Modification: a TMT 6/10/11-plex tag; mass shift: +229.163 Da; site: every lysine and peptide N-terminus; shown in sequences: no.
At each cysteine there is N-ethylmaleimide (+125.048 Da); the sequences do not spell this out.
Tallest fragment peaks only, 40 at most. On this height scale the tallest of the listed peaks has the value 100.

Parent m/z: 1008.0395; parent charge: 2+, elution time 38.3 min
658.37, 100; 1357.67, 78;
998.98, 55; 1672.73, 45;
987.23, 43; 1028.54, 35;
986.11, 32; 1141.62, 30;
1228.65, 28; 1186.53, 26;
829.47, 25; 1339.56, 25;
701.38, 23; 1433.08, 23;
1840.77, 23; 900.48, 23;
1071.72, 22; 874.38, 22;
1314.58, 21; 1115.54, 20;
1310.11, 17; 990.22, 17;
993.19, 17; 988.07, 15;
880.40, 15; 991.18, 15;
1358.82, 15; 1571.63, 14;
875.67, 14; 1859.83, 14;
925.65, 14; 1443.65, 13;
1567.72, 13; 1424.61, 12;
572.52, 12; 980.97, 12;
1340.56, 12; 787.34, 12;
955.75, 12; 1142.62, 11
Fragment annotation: 658.37 (y(6)); 787.34 (y(7) +E); 874.38 (y(8) +S); 1115.54 (y(10) +QL); 1186.53 (y(11) +A); 1314.58 (y(12) +Q); 1443.65 (y(13) +E); 1571.63 (y(14) +Q); 1672.73 (y(15) +T); 572.52 (b(3) +LTQ); 701.38 (b(4) +E); 829.47 (b(5) +Q); 900.48 (b(6) +A); 1028.54 (b(7) +Q); 1141.62 (b(8) +L); 1228.65 (b(9) +S); 1357.67 (b(10) +E); 1567.72 (b(12) +PL); 998.98 (prec-18^2+); 1142.62 (b(8) iso1); 1358.82 (b(10) iso1)
Possible identities:
  LTQEQAQLSEPLGTDR: 0.99
Mods: only the fixed ones
Error: +5.5 ppm
Matched intensity: 64%
Bonds covered: 11 of 15
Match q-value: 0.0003
Species: Mus musculus
Order not fixed by the main ion series: P11-L12, G13-R16

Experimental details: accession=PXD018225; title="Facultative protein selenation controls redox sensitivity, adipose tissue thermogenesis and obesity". Taxonomy: Mus musculus. Proteins were proteolysed with trypsin. Fragmentation: CID; instrument: LTQ Orbitrap Velos. The fragment scans are low resolution (about ±0.5 m/z).